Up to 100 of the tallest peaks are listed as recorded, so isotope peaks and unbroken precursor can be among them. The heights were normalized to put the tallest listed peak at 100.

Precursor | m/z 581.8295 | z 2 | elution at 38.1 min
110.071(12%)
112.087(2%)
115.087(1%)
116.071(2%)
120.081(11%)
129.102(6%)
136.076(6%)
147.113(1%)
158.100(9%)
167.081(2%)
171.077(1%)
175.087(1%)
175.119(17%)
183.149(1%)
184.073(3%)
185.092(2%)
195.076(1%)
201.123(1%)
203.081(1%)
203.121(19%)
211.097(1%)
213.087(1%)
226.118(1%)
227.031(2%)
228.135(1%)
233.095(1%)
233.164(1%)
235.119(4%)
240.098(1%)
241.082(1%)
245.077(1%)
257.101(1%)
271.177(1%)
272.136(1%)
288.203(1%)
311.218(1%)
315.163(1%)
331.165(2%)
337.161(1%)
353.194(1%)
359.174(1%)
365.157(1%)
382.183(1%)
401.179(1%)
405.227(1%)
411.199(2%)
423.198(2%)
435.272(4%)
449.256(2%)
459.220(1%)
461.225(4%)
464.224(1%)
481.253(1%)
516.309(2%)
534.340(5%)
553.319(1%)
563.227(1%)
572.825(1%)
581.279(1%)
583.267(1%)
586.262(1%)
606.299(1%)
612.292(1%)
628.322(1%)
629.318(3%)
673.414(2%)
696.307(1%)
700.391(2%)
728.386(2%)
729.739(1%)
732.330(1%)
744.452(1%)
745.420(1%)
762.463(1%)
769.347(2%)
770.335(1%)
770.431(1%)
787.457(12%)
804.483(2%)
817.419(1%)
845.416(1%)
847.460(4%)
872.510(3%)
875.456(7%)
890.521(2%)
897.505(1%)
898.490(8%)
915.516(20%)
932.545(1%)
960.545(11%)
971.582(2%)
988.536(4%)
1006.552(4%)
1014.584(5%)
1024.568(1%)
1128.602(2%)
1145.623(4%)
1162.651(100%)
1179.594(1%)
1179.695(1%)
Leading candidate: MVQNRVFLR
Confidence in the match: near certain, 99%
Modified residues: none
Formula: C51H87N17O12S
Theoretical neutral mass: 1161.6441 Da
Intensity explained: 64%
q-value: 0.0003
From protein: Dedicator of cytokinesis protein 2 (DOCK2, Q92608)
Protein's organism: Homo sapiens
Neutral mass: 1161.644 Da
Order not fixed by the main ion series: N4-R5
What each peak is:
112.087 → immonium R-NH3
120.081 → immonium F
175.119 → y1
203.121 → a2
271.177 → y2-NH3
288.203 → y2
315.163 → b5^2
359.174 → b3
435.272 → y3
516.309 → y8^2
534.340 → y4
572.825 → prec-H2O^2
612.292 → b5-NH3
629.318 → b5
673.414 → y5-NH3
700.391 → a6
728.386 → b6
787.457 → y6-NH3
804.483 → y6
847.460 → a7
875.456 → b7
915.516 → y7-NH3
932.545 → y7
960.545 → a8
988.536 → b8
1014.584 → y8-NH3
1162.651 → prec

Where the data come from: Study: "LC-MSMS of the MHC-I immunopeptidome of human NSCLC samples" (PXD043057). The sample material stems from Homo sapiens. Sample details: material: lung tumor tissue; clinical group: non-small cell lung carcinoma; extract: MHC class I immunoprecipitation (W6/32), eluted peptides. Protease treatment was omitted before the peptides were measured. Analysis was carried out on orbitrap.